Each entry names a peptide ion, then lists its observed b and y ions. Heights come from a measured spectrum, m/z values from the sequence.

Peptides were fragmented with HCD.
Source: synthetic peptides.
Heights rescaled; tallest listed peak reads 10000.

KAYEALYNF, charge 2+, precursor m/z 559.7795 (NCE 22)
166.086 (4399) = y1
200.139 (100) = b2
280.129 (4299) = y2
338.687 (100) = b6^2
363.203 (400) = b3
420.219 (600) = b7^2
443.193 (1300) = y3
477.240 (700) = b8^2
492.245 (800) = b4
556.277 (400) = y4
563.282 (1700) = b5
627.314 (200) = y5
676.366 (10000) = b6
756.356 (200) = y6
839.430 (7700) = b7
919.420 (200) = y7
953.473 (6001) = b8

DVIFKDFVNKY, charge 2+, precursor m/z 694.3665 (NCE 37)
182.081 (700) = y1
215.103 (10000) = b2
310.176 (2900) = y2
328.187 (3301) = b3
424.219 (1200) = y3
457.243 (200) = y7^2
475.255 (400) = b4
523.287 (300) = y4
530.777 (200) = y8^2
603.350 (200) = b5
670.356 (400) = y5
718.377 (900) = b6
785.383 (400) = y6
865.445 (500) = b7
913.478 (600) = y7
1060.546 (700) = y8
1173.630 (200) = y9

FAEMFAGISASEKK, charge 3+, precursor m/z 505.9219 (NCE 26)
147.113 (200) = y1
219.113 (3501) = b2
275.208 (700) = y2
281.663 (100) = y5^2
325.179 (900) = y6^2
348.155 (1000) = b3
381.721 (200) = y7^2
404.250 (100) = y3
410.232 (600) = y8^2
445.751 (700) = y9^2
479.196 (500) = b4
491.282 (700) = y4
519.285 (2300) = y10^2
562.320 (900) = y5
584.805 (3601) = y11^2
626.264 (300) = b5
649.326 (10000) = y12^2
684.845 (6499) = y13^2
697.301 (100) = b6
754.323 (1100) = b7
762.436 (400) = y7
819.457 (2100) = y8
890.494 (1400) = y9
1037.563 (900) = y10
1168.603 (100) = y11

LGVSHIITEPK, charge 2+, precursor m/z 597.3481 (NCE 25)
244.166 (10000) = y2
462.761 (4285) = y8^2
512.295 (2856) = y9^2
540.806 (4285) = y10^2
587.340 (2856) = y5
607.356 (2856) = b6
700.424 (2856) = y6
837.483 (1428) = y7
924.515 (2856) = y8
950.531 (4285) = b9

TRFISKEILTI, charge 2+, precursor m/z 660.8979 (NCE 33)
132.102 (2100) = y1
233.150 (6499) = y2
258.156 (1000) = b2
346.234 (700) = y3
405.224 (600) = b3
431.743 (6899) = b7^2
488.285 (8398) = b8^2
518.309 (5400) = b4
544.827 (2500) = b9^2
595.351 (1000) = b10^2
605.341 (3899) = b5
733.436 (4900) = b6
862.478 (10000) = b7
975.562 (6099) = b8
1088.646 (3601) = b9

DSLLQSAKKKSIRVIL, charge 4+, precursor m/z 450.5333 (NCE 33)
132.102 (5498) = y1
203.066 (3301) = b2
245.186 (500) = y2
316.150 (400) = b3
414.787 (600) = y7^2
414.947 (600) = y11^3
422.232 (100) = b8^2
457.633 (1500) = y12^3
478.834 (700) = y8^2
495.328 (7998) = y13^3
500.355 (500) = y4
533.022 (2400) = y14^3
542.882 (1300) = y9^2
562.033 (600) = y15^3
578.400 (1100) = y10^2
613.440 (800) = y5
621.916 (10000) = y11^2
685.946 (7900) = y12^2
700.472 (2500) = y6
742.488 (4399) = y13^2
828.567 (1500) = y7
956.661 (800) = y8
1084.756 (100) = y9

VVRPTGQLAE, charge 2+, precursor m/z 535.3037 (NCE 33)
148.060 (3501) = y1
199.144 (400) = b2
219.098 (3000) = y2
332.182 (200) = y3
355.245 (1200) = b3
369.716 (2000) = b7^2
426.259 (900) = b8^2
461.777 (300) = b9^2
553.346 (300) = b5
610.367 (800) = b6
715.362 (100) = y7
738.426 (10000) = b7
851.510 (3899) = b8
871.463 (600) = y8
922.547 (1500) = b9

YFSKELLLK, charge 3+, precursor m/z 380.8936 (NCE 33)
147.113 (10000) = y1
187.144 (400) = y3^2
260.197 (6099) = y2
311.139 (600) = b2
372.255 (700) = y6^2
373.281 (2100) = y3
415.771 (2600) = y7^2
486.365 (2300) = y4
489.305 (800) = y8^2
615.408 (4500) = y5
743.503 (1801) = y6
830.535 (1899) = y7

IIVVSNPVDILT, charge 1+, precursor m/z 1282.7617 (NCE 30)
227.175 (6699) = b2
326.244 (10000) = b3
425.312 (4399) = b4
512.344 (1801) = b5
657.382 (5298) = y6
723.440 (1500) = b7
937.535 (2600) = b9
1050.619 (600) = b10

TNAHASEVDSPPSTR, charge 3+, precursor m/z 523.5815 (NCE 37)
175.119 (600) = y1
216.098 (400) = b2
230.629 (700) = y4^2
276.167 (200) = y2
279.156 (3501) = y5^2
287.135 (200) = b3
356.156 (200) = b7^2
363.199 (700) = y3
424.194 (1300) = b4
460.251 (10000) = y4
463.204 (200) = b9^2
495.231 (1700) = b5
557.304 (4500) = y5
582.263 (800) = b6
644.336 (2800) = y6
711.306 (2400) = b7
759.363 (1500) = y7
810.374 (800) = b8
925.401 (700) = b9
1012.433 (300) = b10

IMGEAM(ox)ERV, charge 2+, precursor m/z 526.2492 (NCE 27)
245.132 (1801) = b2
274.187 (100) = y2
302.153 (300) = b3
404.187 (200) = y7^2
431.196 (200) = b4
469.707 (1600) = y8^2
550.265 (300) = y4
621.302 (1300) = y5
750.345 (500) = y6
807.367 (10000) = y7
938.407 (2500) = y8

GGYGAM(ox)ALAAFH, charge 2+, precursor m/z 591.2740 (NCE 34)
115.050 (300) = b2
156.077 (10000) = y1
278.114 (1300) = b3
303.145 (4900) = y2
335.135 (1300) = b4
374.182 (3401) = y3
388.692 (1000) = y7^2
406.172 (500) = b5
424.210 (300) = y8^2
445.219 (4600) = y4
534.253 (400) = y10^2
553.208 (200) = b6
558.303 (2600) = y5
624.245 (100) = b7
629.341 (3401) = y6
776.376 (1600) = y7
847.413 (700) = y8
904.435 (1500) = y9

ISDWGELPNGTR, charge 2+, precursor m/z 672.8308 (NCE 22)
175.119 (441) = y1
201.123 (1617) = b2
316.150 (2206) = b3
333.188 (441) = y3
447.231 (441) = y4
502.230 (2059) = b4
515.259 (1323) = y9^2
544.284 (10000) = y5
559.251 (883) = b5
572.773 (1617) = y10^2
616.289 (1177) = y11^2
657.368 (4707) = y6
688.294 (2942) = b6
786.410 (2354) = y7
801.378 (3235) = b7
843.432 (9116) = y8
1029.511 (2793) = y9
1144.538 (2942) = y10
1231.570 (1323) = y11